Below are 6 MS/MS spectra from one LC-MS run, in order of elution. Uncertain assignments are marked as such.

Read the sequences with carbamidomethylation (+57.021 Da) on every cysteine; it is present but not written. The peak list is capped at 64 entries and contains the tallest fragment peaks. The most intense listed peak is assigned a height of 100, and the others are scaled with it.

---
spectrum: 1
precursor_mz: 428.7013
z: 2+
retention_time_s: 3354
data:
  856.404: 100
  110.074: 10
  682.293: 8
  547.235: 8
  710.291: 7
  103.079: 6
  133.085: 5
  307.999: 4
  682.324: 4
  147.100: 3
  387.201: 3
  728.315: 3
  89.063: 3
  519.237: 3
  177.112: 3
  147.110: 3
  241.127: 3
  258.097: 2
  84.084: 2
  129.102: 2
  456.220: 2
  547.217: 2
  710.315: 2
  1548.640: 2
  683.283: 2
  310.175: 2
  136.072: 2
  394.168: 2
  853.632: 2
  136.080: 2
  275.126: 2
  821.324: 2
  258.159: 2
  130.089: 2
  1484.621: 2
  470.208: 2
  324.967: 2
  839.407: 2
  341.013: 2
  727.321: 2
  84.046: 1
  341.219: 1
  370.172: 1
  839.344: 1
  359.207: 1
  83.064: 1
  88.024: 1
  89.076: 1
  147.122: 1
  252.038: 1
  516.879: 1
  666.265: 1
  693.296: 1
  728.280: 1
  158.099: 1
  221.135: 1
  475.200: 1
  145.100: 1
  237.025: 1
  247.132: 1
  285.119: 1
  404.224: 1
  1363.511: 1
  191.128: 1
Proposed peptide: unidentified

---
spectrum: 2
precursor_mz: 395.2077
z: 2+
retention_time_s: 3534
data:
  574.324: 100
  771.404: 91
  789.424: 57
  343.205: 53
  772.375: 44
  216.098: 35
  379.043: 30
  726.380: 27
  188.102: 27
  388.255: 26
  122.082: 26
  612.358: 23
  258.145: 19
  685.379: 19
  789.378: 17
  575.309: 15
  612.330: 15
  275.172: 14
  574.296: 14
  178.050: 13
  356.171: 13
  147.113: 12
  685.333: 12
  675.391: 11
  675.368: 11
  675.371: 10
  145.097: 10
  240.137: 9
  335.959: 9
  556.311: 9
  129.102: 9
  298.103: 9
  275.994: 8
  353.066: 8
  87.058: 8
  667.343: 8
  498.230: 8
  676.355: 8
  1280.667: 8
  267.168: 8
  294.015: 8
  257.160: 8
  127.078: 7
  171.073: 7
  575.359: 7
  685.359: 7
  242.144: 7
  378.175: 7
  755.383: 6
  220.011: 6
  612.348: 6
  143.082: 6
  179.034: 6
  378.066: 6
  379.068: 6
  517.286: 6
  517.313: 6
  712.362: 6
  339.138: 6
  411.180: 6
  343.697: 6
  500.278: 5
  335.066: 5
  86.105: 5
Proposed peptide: NTGEIQK
Conf.: probable, 85%
Assigned peaks:
m/z 147.11: y1
m/z 275.17: y2
m/z 388.26: y3
m/z 574.32: y5
m/z 675.37: y6
m/z 216.10: b2
m/z 129.10: y1-H2O
m/z 257.16: y2-H2O
m/z 258.15: y2-NH3
m/z 500.28: y4-NH3
m/z 556.31: y5-H2O
m/z 188.10: a2

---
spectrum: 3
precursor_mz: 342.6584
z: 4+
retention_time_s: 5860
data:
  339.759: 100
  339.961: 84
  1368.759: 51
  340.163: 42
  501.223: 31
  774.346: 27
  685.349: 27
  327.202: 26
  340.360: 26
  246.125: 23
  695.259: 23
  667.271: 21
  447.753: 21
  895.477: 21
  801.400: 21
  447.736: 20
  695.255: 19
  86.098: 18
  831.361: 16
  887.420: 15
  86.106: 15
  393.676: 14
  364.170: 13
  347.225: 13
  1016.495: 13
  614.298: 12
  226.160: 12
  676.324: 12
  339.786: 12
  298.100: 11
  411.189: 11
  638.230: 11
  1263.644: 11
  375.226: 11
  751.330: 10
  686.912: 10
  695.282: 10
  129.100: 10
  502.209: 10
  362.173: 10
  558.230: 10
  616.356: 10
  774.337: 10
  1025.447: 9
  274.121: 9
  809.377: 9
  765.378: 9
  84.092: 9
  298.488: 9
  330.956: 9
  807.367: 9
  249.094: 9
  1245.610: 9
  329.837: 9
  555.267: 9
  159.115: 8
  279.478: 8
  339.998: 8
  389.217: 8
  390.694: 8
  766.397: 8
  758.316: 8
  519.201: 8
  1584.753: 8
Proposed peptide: no peptide assigned

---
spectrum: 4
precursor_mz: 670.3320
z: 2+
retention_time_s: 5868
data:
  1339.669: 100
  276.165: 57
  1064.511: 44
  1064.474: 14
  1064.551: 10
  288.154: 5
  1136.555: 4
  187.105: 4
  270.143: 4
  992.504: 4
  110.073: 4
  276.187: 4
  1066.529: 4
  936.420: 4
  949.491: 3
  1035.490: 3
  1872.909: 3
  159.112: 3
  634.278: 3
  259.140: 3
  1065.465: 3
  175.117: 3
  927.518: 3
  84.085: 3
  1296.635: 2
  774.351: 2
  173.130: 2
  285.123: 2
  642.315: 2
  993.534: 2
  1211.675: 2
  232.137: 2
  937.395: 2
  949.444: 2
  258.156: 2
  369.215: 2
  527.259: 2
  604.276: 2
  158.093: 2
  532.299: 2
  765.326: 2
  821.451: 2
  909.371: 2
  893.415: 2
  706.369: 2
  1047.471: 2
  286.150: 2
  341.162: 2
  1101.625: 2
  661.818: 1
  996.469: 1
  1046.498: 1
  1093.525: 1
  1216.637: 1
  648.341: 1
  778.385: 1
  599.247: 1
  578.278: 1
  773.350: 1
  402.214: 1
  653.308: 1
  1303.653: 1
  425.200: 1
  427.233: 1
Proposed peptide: SVTVYRNEDTR
Conf.: secure, 99%
Assigned peaks:
m/z 175.12: y1
m/z 276.17: y2
m/z 634.28: y5
m/z 187.11: b2
m/z 288.15: b3
m/z 949.49: b8
m/z 1064.51: b9
m/z 158.09: y1-NH3
m/z 258.16: y2-H2O
m/z 259.14: y2-NH3
m/z 773.35: y6-NH3
m/z 936.42: y7-NH3
m/z 1035.49: y8-NH3
m/z 1136.56: y9-NH3
m/z 270.14: b3-H2O
m/z 369.22: b4-H2O
m/z 402.21: b7-NH3++
m/z 1046.50: b9-H2O
m/z 1047.47: b9-NH3
m/z 159.11: a2
m/z 661.82: parent-NH3++

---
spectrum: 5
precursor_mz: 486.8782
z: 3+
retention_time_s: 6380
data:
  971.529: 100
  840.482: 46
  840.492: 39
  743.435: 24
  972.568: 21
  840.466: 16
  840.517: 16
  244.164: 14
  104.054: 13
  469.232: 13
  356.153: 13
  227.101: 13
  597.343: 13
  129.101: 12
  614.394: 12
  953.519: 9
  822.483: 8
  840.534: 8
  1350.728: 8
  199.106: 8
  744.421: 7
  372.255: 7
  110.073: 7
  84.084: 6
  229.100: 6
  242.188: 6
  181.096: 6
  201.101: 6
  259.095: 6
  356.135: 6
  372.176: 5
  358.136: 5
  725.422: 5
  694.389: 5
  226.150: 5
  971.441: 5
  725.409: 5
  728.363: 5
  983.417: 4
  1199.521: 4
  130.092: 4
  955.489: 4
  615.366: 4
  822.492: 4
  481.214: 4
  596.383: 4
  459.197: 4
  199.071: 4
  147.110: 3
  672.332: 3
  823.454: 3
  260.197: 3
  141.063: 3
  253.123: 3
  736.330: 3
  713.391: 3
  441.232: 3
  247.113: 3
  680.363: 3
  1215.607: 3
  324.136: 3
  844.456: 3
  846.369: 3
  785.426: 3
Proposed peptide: unknown

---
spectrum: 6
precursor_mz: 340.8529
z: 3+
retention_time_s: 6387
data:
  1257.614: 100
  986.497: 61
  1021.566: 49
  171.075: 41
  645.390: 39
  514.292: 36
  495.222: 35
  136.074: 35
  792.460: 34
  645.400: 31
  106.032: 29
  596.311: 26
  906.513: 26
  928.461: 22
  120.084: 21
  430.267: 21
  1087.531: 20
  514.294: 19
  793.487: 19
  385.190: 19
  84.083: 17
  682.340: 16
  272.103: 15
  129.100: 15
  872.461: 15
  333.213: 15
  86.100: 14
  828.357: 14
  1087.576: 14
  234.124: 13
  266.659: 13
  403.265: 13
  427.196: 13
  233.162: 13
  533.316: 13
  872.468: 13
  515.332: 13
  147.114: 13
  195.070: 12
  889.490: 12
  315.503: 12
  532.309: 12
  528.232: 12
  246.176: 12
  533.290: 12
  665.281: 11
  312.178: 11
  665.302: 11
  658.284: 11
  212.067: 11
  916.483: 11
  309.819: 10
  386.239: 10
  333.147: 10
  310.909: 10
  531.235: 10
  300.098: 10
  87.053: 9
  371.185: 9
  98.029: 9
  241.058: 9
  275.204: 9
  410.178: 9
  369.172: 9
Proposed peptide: NNFLEQKK
Conf.: secure, 99%
Assigned peaks:
m/z 147.11: y1
m/z 275.20: y2
m/z 403.27: y3
m/z 532.31: y4
m/z 266.66: y4++
m/z 645.39: y5
m/z 792.46: y6
m/z 906.51: y7
m/z 386.24: y3-NH3
m/z 514.29: y4-H2O
m/z 889.49: y7-NH3
m/z 212.07: b2-NH3

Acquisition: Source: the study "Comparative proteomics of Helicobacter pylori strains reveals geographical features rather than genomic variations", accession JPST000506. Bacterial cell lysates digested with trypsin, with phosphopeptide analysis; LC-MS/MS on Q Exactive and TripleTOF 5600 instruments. Recorded for this sample: organism: Helicobacter pylori. Protease used: trypsin.